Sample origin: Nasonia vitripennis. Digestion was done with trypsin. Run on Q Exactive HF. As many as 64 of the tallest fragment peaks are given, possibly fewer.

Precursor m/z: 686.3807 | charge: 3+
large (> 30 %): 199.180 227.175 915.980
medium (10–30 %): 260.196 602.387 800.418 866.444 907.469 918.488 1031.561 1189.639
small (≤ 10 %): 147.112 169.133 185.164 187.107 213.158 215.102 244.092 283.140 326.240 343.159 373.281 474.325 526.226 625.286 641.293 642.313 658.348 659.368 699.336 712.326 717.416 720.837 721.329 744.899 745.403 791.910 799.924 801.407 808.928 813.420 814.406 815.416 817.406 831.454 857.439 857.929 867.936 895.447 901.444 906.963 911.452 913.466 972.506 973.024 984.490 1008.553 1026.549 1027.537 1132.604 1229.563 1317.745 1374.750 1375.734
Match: LIVDQNGKGTISNDGATILK [very strong]
Modifications: none | Formula: C88H153N25O31 | Calculated mass: 2056.1164 Da | Explained intensity: 86% | Bond coverage: 18 of 19 | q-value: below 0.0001 | Source protein: T-complex protein 1 subunit eta (A0A7M6UCQ1) | Residues: 47-66 | Protein's organism: Nasonia vitripennis | Precursor neutral mass: 2056.120 Da | Stretches of unproven order: G15-A16
What each peak is: 199.180 a2; 227.175 b2; 915.980 y18^2; 918.488 y9; 866.444 y17^2; 1189.639 y12; 602.387 y6; 260.196 y2; 800.418 y16-NH3^2; 1031.561 y10; 907.469 y18-NH3^2; 906.963 y18-H2O^2; 244.092 int. DQ; 831.454 y8; 745.403 y15^2 iso1; 147.112 y1; 717.416 y7; 808.928 y16^2; 1026.549 b10; 744.899 y15^2; 474.325 y4; 343.159 int. VDQ; 972.506 y19^2; 373.281 y3; 1374.750 y14; 185.164 int. IV-CO; 1132.604 y11; 857.929 y17-NH3^2; 857.439 y17-H2O^2; 213.158 int. IV; 799.924 y16-H2O^2; 1008.553 b10-H2O; 187.107 int. VD-CO; 215.102 int. VD; 326.240 b3; 659.368 y13^2; 1317.745 y13